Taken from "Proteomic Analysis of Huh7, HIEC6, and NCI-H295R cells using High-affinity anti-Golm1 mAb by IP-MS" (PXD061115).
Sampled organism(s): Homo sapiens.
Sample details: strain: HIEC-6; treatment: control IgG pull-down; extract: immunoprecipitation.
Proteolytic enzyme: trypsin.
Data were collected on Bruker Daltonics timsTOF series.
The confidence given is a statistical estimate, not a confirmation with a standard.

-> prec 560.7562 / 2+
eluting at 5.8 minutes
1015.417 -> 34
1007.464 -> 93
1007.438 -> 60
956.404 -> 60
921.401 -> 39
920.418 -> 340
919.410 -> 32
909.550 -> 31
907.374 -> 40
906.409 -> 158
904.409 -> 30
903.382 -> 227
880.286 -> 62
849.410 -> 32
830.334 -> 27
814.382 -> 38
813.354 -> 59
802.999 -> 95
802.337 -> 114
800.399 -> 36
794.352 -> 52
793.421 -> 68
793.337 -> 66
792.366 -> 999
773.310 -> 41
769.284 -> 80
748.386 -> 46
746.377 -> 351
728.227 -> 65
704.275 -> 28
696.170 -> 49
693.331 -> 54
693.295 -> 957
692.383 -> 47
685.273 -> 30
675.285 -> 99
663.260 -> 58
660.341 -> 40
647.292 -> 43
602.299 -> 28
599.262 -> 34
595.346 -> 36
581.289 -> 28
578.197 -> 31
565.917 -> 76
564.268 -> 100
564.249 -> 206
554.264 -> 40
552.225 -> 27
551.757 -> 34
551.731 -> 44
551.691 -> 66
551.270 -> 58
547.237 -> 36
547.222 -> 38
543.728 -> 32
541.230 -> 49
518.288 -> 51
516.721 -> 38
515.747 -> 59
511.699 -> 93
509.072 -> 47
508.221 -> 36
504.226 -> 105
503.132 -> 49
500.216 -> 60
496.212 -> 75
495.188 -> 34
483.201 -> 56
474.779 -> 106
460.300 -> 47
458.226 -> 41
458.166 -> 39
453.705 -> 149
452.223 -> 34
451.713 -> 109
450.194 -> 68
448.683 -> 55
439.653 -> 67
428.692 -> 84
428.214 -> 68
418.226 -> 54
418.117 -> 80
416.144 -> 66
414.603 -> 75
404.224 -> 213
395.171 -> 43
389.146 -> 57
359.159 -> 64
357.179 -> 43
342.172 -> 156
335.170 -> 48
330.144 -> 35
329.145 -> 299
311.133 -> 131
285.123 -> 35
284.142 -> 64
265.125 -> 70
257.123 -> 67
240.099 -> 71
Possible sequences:
  [Acetyl]-ASQVEC[Carbamidomethyl]TGAR [0.85]
Chemical formula: C43H73N15O18S
Calculated monoisotopic mass: 1119.4979 Da
Precursor mass error: -0.0 ppm
Organism: Homo sapiens
Precursor neutral mass: 1119.498 Da
Peak assignments: 311.133 b3-18, 329.145 b3, 389.146 internal VEC[Carbamidomethyl], 404.224 y4, 428.214 b4, 451.713 y8-18^2, 504.226 y9^2, 547.222 y5-17, 551.757 precursor-18^2, 564.249 y5, 675.285 y6-18, 693.295 y6, 792.366 y7, 903.382 y8-17, 920.418 y8, 1007.464 y9